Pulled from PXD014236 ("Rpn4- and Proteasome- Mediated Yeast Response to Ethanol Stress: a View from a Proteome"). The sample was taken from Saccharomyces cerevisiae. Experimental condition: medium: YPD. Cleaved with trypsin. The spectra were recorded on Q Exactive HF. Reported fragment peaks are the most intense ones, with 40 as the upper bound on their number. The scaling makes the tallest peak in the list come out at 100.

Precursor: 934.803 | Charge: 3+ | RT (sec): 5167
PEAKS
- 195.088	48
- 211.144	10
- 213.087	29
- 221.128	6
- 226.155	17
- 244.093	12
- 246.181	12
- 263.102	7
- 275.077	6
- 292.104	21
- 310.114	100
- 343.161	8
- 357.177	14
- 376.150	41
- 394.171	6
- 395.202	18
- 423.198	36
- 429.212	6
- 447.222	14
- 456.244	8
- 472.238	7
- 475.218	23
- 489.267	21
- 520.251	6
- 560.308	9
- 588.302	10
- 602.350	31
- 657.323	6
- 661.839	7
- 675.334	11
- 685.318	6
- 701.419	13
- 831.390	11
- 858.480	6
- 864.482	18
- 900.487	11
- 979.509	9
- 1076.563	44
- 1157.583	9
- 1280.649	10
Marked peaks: y_2 246.181, y_4 489.267, y_5 602.350, y_6 701.419, y_7 864.482, y_8 979.509, y_9 1076.563, y_11 1280.649, b_2 195.088, b_3 310.114, b_4 423.198, b_5 520.251, b_8 858.480, b_12^2+ 661.839, b_21^2+ 1157.583, y_4-NH3 472.238, b_3-H2O 292.104, a_4 395.202, int(IP) 211.144, int(PD) 213.087, int(PK) 226.155, int(NE) 244.093, int(FD) 263.102, int(NEV) 343.161, int(LNE) 357.177, int(PDY) 376.150, int(VLNE) 456.244, int(PDYV) 475.218, int(PITTF) 560.308, int(PDYVL) 588.302, int(PITTFD) 675.334
Candidate: GHDIPKPITTFDEAGFPDYVLNEVK
Estimated probability: 0.99
Calculated mass: 2801.3912 Da
Intensity explained: 90%
Backbone bonds with an ion: 14 of 24
Source protein: ATP-dependent RNA helicase DBP2 (DBP2, P24783)
Residues: 105-129
Termini: one end was not made by the enzyme
Residues the ladder does not order: G1-H2, K6-I8, T9-D12, E13-A14, G15-F16, N22-E23, V24-K25